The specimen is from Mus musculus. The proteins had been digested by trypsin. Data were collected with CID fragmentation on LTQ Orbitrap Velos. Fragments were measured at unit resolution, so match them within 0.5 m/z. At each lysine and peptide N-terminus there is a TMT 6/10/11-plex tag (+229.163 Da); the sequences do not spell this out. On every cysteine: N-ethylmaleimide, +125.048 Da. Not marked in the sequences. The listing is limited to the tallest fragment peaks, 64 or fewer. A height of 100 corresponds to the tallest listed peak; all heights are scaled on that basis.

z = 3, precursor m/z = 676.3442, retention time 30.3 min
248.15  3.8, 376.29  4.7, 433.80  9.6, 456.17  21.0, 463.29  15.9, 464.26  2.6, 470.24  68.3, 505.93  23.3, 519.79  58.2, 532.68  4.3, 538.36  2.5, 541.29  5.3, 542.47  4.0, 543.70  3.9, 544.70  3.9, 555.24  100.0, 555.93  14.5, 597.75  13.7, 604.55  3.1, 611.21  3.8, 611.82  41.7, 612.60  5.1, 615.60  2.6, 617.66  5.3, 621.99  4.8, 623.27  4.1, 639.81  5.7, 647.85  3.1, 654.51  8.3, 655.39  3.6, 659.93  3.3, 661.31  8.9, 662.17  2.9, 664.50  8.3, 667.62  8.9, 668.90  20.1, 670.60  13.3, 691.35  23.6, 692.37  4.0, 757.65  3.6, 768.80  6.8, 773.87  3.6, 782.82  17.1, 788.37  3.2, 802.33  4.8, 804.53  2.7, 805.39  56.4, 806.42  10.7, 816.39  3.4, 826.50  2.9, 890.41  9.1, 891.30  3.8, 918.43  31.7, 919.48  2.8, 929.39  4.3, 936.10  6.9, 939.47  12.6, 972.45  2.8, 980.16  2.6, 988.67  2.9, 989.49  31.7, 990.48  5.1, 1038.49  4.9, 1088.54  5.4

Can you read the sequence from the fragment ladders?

The neutral mass of the precursor (m/z 676.3442, 3+) is 2026.011 Da.

Here is the y series, read from the C-terminus and starting from water plus a proton (19.018):
y1 376.29: +357.27 = K(+229.16)
y2 463.29: +87.00 = S
y3 691.35: +228.06 = C(+125.05)
y4 805.39: +114.04 = N
y5 918.43: +113.04 = L/I
y6 989.49: +71.06 = A
y7 1088.54: +99.05 = V
The whole peptide (MH+) lies 938.48 above the last y ion, matching a gap, not read here

b-ion series, N-terminus onward, starting at 1.007 (a proton):
b(n) 802.33: +801.32 = a gap, not read here
b(n) 939.47: +137.14 = H
b(n) 1038.49: +99.02 = V

Reading, N- to C-terminus: <801.32>HVALNCSK (unresolved stretches are given as masses). Any L could be I.

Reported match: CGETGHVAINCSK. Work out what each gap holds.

(tmt)-C(nem)GETG accounts for the 801.32 gap (calc. 801.353).
The peptide's calculated mass is 2026.002 Da.

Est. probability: 99%
Annotation:
376.29  y1
463.29  y2
464.26  y2 13C
470.24  b6 2+
519.79  b7 2+
555.24  b8 2+
611.82  b9 2+
668.90  b10 2+
670.60  parent-H2O 3+
691.35  y3
782.82  b11 2+
788.37  y4-NH3
802.33  b5
805.39  y4
806.42  y4 13C
826.50  b12 2+
918.43  y5
919.48  y5 13C
939.47  b6
972.45  y6-NH3
989.49  y6
990.48  y6 13C
1038.49  b7
1088.54  y7